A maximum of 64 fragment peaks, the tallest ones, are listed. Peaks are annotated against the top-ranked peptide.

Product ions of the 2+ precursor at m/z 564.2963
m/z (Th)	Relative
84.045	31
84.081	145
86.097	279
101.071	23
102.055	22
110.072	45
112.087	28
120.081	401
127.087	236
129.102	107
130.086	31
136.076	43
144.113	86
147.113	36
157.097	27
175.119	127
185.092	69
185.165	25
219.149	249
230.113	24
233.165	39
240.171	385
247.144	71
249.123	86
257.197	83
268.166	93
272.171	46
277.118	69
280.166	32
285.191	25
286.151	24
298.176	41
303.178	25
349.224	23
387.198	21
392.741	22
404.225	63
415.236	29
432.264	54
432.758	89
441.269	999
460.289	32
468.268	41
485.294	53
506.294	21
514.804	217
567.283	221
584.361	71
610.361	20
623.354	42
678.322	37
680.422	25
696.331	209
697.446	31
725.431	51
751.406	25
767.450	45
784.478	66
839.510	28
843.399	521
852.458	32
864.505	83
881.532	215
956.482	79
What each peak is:
  175.119 y1 +R
  303.178 y2 +Q
  404.225 y3 +T
  567.283 y4 +Y
  696.331 y5 +E
  843.399 y6 +F
  956.482 y7 +L
  285.191 b2 +K[+43.0058]L
  432.264 b3 +F
  286.151 y2-NH3
  387.198 y3-NH3
  678.322 y5-H2O
  268.166 b2-NH3
  415.236 b3-NH3
  144.113 a1
  257.197 a2
  84.045 imm E-H2O
  86.097 imm L/I
  101.071 imm Q
  102.055 imm E
  112.087 imm R-NH3
  120.081 imm F
  136.076 imm Y
ID: K[+43.0058]LFEYTQR
Chance of being right: 0.85
Not ruled out: something else (prob. 0.15)
Molecular formula: C51H78N14O15
Monoisotopic mass: 1126.5771 Da
Error: +0.8 ppm
Intensity explained: 39%
Residues whose order the peaks leave open: none

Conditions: Sample organism: Dreissena polymorpha. The digestion used trypsin. Measured on Q Exactive.